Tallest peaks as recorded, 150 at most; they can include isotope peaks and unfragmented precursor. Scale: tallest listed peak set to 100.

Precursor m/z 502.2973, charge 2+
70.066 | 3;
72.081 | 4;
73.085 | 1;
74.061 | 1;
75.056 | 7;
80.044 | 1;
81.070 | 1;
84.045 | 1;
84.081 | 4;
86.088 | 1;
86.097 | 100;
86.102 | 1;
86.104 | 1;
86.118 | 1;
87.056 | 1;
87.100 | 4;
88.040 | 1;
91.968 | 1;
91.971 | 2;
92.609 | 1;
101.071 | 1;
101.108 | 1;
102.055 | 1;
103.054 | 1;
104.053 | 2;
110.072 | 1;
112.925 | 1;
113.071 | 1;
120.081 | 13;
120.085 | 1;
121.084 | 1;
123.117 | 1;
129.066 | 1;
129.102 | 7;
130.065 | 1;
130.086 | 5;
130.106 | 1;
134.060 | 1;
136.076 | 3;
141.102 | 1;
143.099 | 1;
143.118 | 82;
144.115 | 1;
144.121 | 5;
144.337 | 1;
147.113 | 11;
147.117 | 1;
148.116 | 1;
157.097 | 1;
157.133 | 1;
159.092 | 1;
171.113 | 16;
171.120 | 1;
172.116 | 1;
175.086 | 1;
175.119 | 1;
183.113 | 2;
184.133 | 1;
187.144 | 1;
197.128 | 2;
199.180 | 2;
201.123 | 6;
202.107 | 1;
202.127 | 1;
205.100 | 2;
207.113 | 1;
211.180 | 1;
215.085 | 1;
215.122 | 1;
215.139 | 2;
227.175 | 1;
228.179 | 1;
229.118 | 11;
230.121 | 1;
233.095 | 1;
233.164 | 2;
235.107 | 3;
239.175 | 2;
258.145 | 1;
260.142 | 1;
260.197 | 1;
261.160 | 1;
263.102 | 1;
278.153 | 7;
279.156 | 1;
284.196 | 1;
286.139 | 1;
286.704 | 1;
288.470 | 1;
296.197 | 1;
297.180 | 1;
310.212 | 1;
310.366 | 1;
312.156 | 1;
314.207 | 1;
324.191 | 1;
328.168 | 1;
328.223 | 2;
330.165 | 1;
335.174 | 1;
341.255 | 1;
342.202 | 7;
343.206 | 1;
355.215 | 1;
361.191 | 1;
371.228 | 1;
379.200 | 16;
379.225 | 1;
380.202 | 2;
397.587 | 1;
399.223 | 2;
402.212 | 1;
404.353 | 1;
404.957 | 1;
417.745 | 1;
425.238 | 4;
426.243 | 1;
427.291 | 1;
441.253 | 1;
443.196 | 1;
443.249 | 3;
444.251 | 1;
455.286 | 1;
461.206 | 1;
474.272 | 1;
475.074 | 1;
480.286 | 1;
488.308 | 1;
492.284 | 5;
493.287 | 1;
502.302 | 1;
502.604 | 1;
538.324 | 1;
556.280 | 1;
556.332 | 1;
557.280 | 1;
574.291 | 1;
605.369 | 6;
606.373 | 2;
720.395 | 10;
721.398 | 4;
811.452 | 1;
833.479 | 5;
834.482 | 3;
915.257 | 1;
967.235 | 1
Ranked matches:
  GIIDLLTMK, firm
Modified residues: none
Monoisotopic mass: 1002.5784 Da
Precursor mass error: +1.7 ppm
Bonds covered: 7 of 8
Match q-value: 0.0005
Order not shown by the fragments: G1-I2
Peak identities:
74.061: imm T
84.081: imm K-NH3
86.097: imm L/I
88.040: imm D
101.108: imm K
104.053: imm M
129.102: y_1-H2O
130.086: y_1-NH3
130.106: y_1-H2O isotope
143.118: a_2
144.121: a_2 isotope
147.113: y_1
148.116: y_1 isotope
171.113: b_2
172.116: b_2 isotope
187.144: int LT-CO
197.128: int LT-H2O
199.180: int II-CO
201.123: int ID-CO
202.127: int ID-CO isotope
205.100: int TM-CO
215.085: int TM-H2O
215.139: int LT
227.175: int II
228.179: int II isotope
229.118: int ID
230.121: int ID isotope
233.095: int TM
260.142: y_2-H2O
278.153: y_2
279.156: y_2 isotope
284.196: b_3
310.212: int LLT-H2O
328.223: int LLT
342.202: int IID
343.206: int IID isotope
361.191: y_3-H2O
371.228: a_4
379.200: y_3
380.202: y_3 isotope
399.223: b_4
443.249: int DLLT
444.251: int DLLT isotope
455.286: int IIDL
474.272: y_4-H2O
492.284: y_4
493.287: y_4 isotope
605.369: y_5
606.373: y_5 isotope
720.395: y_6
721.398: y_6 isotope
833.479: y_7
834.482: y_7 isotope

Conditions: Proteins were cut into peptides with trypsin. Recorded with HCD fragmentation (instrument: Q Exactive).